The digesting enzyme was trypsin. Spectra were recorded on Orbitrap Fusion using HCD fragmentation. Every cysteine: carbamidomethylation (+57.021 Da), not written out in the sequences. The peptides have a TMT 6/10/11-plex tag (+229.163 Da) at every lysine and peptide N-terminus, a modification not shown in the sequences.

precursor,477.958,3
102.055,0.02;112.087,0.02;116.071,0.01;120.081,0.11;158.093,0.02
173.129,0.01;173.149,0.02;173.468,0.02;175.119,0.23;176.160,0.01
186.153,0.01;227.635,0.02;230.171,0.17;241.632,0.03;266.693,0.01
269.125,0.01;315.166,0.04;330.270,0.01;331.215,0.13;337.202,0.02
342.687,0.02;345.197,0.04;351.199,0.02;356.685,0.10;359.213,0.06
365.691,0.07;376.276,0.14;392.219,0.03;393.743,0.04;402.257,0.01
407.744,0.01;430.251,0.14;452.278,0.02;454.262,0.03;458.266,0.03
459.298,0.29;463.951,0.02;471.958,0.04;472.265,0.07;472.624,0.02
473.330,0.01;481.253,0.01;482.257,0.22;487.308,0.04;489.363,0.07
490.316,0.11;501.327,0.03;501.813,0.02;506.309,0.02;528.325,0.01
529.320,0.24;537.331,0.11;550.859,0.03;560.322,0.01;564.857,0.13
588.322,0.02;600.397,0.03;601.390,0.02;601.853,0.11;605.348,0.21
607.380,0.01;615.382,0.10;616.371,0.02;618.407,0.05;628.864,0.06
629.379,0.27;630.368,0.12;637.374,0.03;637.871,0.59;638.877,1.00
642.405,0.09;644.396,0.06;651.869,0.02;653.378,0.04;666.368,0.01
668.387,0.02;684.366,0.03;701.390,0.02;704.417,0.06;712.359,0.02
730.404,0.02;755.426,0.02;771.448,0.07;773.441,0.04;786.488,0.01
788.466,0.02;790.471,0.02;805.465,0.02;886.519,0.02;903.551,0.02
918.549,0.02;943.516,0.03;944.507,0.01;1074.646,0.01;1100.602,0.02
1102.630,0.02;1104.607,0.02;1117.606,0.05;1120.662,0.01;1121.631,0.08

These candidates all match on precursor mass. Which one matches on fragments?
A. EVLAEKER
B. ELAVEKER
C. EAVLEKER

Candidate C: EAVLEKER.

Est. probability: 99%
What each peak is: 102.055 is imm. E, 112.087 is imm. R-NH3, 158.093 is y1-NH3, 175.119 is y1, 230.171 is whole tag, 331.215 is y3²⁺, 359.213 is b1, 402.257 is a2, 430.251 is b2, 452.278 is y5²⁺, 471.958 is p-H2O³⁺, 501.327 is a3, 501.813 is y6²⁺, 528.325 is y7-H2O²⁺, 529.320 is b3, 537.331 is y7²⁺, 564.857 is b6²⁺, 600.397 is int(LEK), 629.379 is b7²⁺, 642.405 is b4, 644.396 is y3-NH3, 771.448 is b5, 773.441 is y4-NH3, 790.471 is y4, 886.519 is y5-NH3, 903.551 is y5